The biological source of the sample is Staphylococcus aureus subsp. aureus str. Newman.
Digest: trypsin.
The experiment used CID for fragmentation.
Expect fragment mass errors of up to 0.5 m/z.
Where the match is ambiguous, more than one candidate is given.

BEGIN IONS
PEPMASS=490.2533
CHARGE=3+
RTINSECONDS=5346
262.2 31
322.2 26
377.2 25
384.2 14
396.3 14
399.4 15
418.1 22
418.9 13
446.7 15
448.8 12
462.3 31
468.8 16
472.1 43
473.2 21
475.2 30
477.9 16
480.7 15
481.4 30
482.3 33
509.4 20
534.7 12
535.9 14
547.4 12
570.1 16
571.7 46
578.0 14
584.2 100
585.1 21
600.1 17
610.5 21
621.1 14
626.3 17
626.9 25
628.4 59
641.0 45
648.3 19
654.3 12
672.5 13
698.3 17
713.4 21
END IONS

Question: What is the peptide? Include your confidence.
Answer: {"GGVIMDVVNAEQAR[Label:13C(6)15N(4)]": "99%"}

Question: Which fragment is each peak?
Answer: y3 = 384.2, y7++ = 399.4, y8++ = 448.8, y10++ = 571.7, y5 = 584.2, y5 iso1 = 585.1, y11++ = 628.4, b7 = 672.5, y6 = 698.3

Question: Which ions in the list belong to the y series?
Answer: y3, y5, y6, y7, y8, y10 and y11.

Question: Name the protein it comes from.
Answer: Pyridoxal 5'-phosphate synthase subunit PdxS (pdxS, A6QEH1), residues 20 to 33.

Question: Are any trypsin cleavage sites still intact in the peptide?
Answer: The peptide contains none.

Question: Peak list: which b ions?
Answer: b7.